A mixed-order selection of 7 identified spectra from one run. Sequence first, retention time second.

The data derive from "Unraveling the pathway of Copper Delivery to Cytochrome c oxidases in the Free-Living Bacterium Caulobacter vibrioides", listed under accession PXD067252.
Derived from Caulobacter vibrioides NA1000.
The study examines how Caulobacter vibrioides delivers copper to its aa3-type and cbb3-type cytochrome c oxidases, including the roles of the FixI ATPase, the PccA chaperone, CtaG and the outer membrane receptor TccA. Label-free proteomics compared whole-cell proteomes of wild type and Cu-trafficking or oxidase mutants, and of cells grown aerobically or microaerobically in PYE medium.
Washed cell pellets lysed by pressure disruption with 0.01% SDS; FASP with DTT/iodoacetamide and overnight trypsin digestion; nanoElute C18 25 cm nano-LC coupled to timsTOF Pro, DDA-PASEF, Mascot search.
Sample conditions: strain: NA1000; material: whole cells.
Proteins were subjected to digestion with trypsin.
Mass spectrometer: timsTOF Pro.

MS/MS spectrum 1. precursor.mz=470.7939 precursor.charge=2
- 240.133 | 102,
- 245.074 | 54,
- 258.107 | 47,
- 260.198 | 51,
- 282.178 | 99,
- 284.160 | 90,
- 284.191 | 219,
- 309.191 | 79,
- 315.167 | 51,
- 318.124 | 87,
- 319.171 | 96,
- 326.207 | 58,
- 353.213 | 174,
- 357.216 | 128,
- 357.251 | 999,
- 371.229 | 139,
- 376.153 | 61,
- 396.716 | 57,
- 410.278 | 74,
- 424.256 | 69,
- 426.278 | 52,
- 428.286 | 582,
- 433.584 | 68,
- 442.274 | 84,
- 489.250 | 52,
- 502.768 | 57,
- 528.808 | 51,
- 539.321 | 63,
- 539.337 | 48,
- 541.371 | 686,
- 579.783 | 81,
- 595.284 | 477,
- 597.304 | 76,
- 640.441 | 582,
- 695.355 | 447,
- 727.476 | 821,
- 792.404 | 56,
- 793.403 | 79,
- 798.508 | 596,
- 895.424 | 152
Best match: AAASVLAPLK (0.99)
Peak assignments: 260.198 -> y_2, 357.251 -> y_3, 371.229 -> internal-ASVL, 410.278 -> y_4-H2O, 428.286 -> y_4, 541.371 -> y_5, 640.441 -> y_6, 727.476 -> y_7, 798.508 -> y_8
tR = 32.1 min

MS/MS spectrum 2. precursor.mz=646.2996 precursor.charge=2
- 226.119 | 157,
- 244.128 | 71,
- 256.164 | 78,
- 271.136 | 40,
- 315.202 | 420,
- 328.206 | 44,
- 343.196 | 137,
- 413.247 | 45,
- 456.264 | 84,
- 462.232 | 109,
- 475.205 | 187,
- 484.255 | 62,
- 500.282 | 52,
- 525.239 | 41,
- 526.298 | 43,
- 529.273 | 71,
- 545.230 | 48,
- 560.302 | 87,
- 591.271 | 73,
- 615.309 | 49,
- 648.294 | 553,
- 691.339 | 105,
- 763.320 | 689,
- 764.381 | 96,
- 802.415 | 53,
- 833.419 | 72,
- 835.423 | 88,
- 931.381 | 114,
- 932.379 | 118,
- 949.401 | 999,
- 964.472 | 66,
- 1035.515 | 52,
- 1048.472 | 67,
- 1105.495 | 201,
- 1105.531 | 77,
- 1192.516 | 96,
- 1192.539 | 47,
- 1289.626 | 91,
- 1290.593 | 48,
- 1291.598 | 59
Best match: VSGVWDGEAESR (0.99)
Peak assignments: 226.119 -> b_3-H2O, 244.128 -> b_3, 315.202 -> a_4, 343.196 -> b_4, 462.232 -> y_4, 475.205 -> y_8^2, 529.273 -> b_5, 591.271 -> y_5, 648.294 -> y_6, 763.320 -> y_7, 931.381 -> y_8-H2O, 932.379 -> y_8-NH3, 949.401 -> y_8, 1048.472 -> y_9, 1105.495 -> y_10, 1192.516 -> y_11
tR = 25.5 min

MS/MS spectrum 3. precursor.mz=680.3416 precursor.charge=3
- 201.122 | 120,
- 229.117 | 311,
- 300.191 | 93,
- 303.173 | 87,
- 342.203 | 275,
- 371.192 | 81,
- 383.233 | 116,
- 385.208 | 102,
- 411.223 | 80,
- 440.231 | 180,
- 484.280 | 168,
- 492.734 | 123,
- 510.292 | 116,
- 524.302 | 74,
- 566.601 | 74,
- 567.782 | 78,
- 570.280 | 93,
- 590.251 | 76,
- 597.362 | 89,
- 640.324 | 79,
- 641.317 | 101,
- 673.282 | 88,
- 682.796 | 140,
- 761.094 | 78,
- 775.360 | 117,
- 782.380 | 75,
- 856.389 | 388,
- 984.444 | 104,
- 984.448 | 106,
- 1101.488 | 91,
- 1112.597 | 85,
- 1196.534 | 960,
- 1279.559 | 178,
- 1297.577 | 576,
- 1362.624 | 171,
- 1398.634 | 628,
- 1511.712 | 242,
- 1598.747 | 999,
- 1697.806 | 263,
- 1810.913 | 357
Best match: VELVSITTPDQSEAEHQR (0.99)
Peak assignments: 201.122 -> a_2, 229.117 -> b_2, 300.191 -> internal-LVS, 303.173 -> y_2, 342.203 -> b_3, 440.231 -> y_3, 492.734 -> y_8^2, 510.292 -> b_5-H2O, 590.251 -> y_10-NH3^2, 640.324 -> y_5, 856.389 -> y_7, 984.448 -> y_8, 1196.534 -> y_10, 1279.559 -> y_11-H2O, 1297.577 -> y_11, 1398.634 -> y_12, 1511.712 -> y_13, 1598.747 -> y_14, 1697.806 -> y_15, 1810.913 -> y_16
tR = 32.1 min

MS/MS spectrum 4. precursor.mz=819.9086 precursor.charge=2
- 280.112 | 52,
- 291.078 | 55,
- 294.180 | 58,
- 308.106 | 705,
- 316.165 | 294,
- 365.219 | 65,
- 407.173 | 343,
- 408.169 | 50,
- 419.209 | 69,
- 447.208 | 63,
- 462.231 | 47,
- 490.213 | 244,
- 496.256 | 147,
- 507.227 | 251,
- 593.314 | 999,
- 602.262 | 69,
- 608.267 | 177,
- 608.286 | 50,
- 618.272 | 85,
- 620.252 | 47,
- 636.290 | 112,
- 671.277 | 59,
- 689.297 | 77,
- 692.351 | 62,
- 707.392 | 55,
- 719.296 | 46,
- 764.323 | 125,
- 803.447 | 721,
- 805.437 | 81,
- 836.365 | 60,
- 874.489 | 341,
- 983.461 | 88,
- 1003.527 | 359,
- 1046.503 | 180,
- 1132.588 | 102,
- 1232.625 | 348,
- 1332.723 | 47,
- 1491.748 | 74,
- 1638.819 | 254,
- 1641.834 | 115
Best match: FC(cam)VTQEAPIPMAFK (0.99)
Peak assignments: 280.112 -> a_2, 294.180 -> y_2, 308.106 -> b_2, 365.219 -> y_3, 407.173 -> b_3, 447.208 -> internal-PMAF, 490.213 -> b_4-H2O, 496.256 -> y_4, 593.314 -> y_5, 608.286 -> a_5, 618.272 -> b_5-H2O, 636.290 -> b_5, 803.447 -> y_7, 836.365 -> b_7, 874.489 -> y_8, 1003.527 -> y_9, 1046.503 -> b_9, 1232.625 -> y_11, 1491.748 -> y_13
tR = 41.1 min

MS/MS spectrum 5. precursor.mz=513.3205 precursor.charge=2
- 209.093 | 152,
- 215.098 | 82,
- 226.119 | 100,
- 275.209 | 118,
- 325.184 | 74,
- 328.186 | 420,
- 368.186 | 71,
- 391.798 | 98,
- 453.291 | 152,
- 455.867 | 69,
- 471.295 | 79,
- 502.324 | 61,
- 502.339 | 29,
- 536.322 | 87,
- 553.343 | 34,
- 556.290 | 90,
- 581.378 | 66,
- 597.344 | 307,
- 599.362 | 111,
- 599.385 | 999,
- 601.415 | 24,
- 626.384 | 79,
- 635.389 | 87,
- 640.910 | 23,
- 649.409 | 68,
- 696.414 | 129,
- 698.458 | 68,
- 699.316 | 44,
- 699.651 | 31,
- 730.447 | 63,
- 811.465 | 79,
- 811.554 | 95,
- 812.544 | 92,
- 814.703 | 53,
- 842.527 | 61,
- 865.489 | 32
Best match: DVLVPLNKK (0.99)
Peak assignments: 275.209 -> y_2, 328.186 -> b_3, 502.339 -> y_4, 599.385 -> y_5, 698.458 -> y_6, 811.554 -> y_7
tR = 27.2 min

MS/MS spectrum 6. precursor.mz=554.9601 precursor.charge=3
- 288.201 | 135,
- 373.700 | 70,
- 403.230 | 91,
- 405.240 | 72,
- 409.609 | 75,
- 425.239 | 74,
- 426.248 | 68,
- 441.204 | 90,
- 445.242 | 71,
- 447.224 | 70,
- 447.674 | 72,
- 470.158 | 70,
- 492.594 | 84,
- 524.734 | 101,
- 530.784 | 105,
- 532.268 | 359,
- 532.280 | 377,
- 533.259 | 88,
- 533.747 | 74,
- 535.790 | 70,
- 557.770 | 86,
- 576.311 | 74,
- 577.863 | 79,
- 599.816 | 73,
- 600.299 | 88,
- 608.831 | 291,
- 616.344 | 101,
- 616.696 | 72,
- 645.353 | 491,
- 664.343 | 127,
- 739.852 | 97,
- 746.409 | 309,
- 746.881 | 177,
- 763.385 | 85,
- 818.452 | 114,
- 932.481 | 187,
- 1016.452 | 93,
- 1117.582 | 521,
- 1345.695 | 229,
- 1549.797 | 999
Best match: LGFEVGKDATLEDLR (0.99)
Peak assignments: 288.201 -> y_2, 373.700 -> y_6^2, 403.230 -> y_3, 447.224 -> b_4, 530.784 -> y_9^2, 532.268 -> y_4, 599.816 -> y_11-H2O^2, 608.831 -> y_11^2, 645.353 -> y_5, 664.343 -> y_12-H2O^2, 746.409 -> y_6, 746.881 -> y_13^2, 932.481 -> y_8, 1117.582 -> y_10, 1345.695 -> y_12, 1549.797 -> y_14
tR = 37.2 min

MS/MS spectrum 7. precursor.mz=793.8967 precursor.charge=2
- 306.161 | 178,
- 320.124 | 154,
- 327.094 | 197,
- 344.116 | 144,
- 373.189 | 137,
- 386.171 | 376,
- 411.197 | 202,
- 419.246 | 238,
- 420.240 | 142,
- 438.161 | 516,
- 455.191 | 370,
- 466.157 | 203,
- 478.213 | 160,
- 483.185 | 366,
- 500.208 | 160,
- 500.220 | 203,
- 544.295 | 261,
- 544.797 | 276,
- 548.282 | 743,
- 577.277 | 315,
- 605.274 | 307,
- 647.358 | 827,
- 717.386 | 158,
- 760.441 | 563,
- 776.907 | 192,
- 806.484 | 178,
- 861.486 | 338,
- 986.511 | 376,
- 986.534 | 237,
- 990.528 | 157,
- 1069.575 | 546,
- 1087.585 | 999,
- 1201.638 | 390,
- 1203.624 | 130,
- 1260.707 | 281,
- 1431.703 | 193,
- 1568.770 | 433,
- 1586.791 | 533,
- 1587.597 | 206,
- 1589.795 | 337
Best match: GVNDNPETLVELMR (0.99)
Peak assignments: 306.161 -> y_2, 386.171 -> b_4, 419.246 -> y_3, 483.185 -> b_5-NH3, 500.208 -> b_5, 544.295 -> y_9^2, 544.797 -> y_9^2 13C, 548.282 -> y_4, 647.358 -> y_5, 760.441 -> y_6, 861.486 -> y_7, 990.528 -> y_8, 1069.575 -> y_9-H2O, 1087.585 -> y_9, 1201.638 -> y_10, 1586.791 -> precursor
tR = 41.7 min